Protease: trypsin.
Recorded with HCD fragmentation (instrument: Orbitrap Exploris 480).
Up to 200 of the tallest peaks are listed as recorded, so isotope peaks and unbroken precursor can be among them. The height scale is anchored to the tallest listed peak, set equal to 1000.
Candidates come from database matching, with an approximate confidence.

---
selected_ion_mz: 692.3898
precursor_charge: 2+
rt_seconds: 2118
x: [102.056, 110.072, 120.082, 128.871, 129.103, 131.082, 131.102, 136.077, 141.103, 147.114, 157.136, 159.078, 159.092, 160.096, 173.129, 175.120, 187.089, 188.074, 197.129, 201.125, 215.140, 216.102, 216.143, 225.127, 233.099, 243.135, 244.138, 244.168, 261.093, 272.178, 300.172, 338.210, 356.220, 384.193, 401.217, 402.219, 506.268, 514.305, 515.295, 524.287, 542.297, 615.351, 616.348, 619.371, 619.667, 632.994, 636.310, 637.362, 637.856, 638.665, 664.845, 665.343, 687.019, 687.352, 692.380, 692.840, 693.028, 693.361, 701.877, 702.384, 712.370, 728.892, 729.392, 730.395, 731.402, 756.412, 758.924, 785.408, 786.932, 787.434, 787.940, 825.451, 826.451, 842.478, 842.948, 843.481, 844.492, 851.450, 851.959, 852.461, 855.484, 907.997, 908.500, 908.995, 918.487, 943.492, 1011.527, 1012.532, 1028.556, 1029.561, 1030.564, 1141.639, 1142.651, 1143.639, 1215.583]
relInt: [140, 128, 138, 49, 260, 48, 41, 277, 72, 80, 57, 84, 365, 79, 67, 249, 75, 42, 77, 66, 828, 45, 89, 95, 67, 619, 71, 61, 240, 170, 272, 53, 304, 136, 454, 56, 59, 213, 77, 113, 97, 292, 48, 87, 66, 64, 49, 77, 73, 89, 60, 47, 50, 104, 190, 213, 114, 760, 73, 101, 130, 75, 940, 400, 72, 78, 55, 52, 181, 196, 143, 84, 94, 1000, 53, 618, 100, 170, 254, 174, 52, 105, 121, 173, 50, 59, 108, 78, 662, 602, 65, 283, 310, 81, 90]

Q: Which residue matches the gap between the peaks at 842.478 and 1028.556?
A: Gap 186.078: tryptophan (W), residue mass 186.079.

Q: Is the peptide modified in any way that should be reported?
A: No reportable modification.

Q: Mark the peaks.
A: y1 175.120; y3 401.217; y4 514.305; y5 615.351; y6 729.392; y7 842.478; y8 1028.556; y9 1141.639; b2 243.135; b3 356.220; b4 542.297; y3-17 384.193; y6-17 712.370; y7-17 825.451; y8-17 1011.527; y8-17(2+) 506.268; b2-18 225.127; b3-18 338.210; b4-18 524.287; a1 102.056; a2 215.140; int. LW-28 272.178; int. LW 300.172; immonium W 159.092; immonium W M+1 160.096; a2 M+1 216.143; b2 M+1 244.138; y3 M+1 402.219; y6 M+1 730.395; y6 M+2 731.402; y7 M+1 843.481; y8-17 M+1 1012.532; y8 M+1 1029.561; y8 M+2 1030.564; y9 M+1 1142.651

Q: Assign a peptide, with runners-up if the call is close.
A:
1) EILWLNTLPER: 99%

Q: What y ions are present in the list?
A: y1, y3, y4, y5, y6, y7, y8 and y9.

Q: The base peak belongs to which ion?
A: You are looking at y7 at m/z 842.478, which corresponds to the last 7 residues (LNTLPER), charge 1+.

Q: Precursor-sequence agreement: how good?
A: Expected m/z 692.3852; deviation +6.7 ppm.

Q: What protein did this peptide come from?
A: VWA containing CoxE protein (DEACI_0221, A0A8S0W9V6), residues 400 to 410.